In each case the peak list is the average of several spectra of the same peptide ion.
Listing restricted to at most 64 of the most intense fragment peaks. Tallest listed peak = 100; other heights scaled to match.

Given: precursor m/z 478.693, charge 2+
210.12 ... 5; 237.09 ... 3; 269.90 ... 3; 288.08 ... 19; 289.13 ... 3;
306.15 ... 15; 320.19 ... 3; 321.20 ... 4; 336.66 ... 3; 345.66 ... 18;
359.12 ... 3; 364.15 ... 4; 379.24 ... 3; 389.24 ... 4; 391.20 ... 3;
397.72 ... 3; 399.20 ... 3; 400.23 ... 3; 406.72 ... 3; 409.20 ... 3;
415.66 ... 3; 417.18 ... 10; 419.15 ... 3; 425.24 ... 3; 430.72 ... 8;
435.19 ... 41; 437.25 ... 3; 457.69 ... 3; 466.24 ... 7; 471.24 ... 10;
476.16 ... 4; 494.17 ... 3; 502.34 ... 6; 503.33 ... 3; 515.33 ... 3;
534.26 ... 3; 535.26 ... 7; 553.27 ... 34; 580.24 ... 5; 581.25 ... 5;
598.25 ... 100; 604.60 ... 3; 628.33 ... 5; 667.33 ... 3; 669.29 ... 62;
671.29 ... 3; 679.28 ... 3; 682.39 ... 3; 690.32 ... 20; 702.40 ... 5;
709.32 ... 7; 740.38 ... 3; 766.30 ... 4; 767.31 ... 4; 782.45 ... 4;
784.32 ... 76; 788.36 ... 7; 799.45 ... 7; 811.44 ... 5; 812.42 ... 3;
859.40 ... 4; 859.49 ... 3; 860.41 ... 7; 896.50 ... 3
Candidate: GDDAYEMR
P(correct): 99%
Next best: none found
Modified residues: none
Formula: C38H57N11O16S
Monoisotopic mass: 955.3705 Da
Intensity explained: 56%
Backbone bonds with an ion: 5 of 7
Fragment matches:
ion	m/z
y2	306.15
y3	435.19
y4	598.25
y5	669.29
y6	784.32
b3	288.08
b4	359.12
y2-NH3	289.13
y3-H2O	417.18
y4-H2O	580.24
y6-H2O	766.30
internal AYE	364.15

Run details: This sample is of Zea mays origin. Note that fragmentation was by CID.